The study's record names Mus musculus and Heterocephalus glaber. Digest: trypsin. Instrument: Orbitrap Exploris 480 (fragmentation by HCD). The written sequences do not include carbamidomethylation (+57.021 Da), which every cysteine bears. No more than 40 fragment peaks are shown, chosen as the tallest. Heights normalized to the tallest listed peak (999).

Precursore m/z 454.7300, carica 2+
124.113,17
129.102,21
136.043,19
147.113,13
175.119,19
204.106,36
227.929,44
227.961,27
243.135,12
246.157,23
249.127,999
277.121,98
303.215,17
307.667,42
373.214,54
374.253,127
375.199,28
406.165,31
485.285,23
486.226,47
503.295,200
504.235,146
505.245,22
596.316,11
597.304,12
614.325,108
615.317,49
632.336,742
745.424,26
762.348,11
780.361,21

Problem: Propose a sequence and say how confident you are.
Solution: EFEEARK, 98%

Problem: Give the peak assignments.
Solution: 129.102 is y1-H2O, 147.113 is y1, 249.127 is a2, 277.121 is b2, 303.215 is y2, 307.667 is y5-H2O²⁺, 374.253 is y3, 406.165 is b3, 485.285 is y4-H2O, 503.295 is y4, 614.325 is y5-H2O, 615.317 is y5-NH3, 632.336 is y5, 762.348 is b6

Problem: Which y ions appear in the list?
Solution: y1, y2, y3, y4 and y5.

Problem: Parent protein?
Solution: alpha-1,2-Mannosidase (GW7_13134, G5BEJ6, Heterocephalus glaber), residues 268 to 274; it is shared, with other genes numbering 1.